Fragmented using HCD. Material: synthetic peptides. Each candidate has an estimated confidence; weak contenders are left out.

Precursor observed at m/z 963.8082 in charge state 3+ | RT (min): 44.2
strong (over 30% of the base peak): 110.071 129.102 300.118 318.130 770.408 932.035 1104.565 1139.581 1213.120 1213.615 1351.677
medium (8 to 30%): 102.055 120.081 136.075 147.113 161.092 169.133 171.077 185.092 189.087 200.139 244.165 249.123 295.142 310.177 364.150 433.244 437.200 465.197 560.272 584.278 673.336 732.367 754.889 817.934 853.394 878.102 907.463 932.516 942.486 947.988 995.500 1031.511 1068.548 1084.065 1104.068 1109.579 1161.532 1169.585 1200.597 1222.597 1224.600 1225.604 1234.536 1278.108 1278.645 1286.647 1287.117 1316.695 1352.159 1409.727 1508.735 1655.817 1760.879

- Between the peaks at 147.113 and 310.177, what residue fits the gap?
  The gap equals 163.064 and corresponds to tyrosine (Y), which has a residue mass of 163.063.

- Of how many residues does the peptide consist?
  25 residues long.

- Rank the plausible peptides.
  TSEFFAAQLRAQISDDTTHPISYYK
Estimated confidence: very high

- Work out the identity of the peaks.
  147.113 -> y1+, 310.177 -> y2+, 560.272 -> y4+, 770.408 -> y6+, 907.463 -> y7+, 1109.579 -> y9+, 1224.600 -> y10+, 1068.548 -> y18++, 1104.068 -> y19++, 1139.581 -> y20++, 1213.120 -> y21++, 1286.647 -> y22++, 189.087 -> b2+, 318.130 -> b3+, 465.197 -> b4+, 995.500 -> b9+, 129.102 -> y1-H2O+, 171.077 -> b2-H2O+, 300.118 -> b3-H2O+, 1200.597 -> b22-NH3++, 161.092 -> a2+, 295.142 -> int(FF), 364.150 -> int(SEF), 102.055 -> imm(E), 110.071 -> imm(H), 120.081 -> imm(F), 136.075 -> imm(Y), 1104.565 -> y19++ iso1, 1213.615 -> y21++ iso1, 1225.604 -> y10+ iso1

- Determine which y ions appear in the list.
  y1, y2, y4, y6, y7, y9, y10, y18, y19, y20, y21 and y22.

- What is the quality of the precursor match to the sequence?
  The m/z should be 963.8066 in theory, so the error is +1.6 ppm.

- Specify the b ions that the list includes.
  b2, b3, b4 and b9.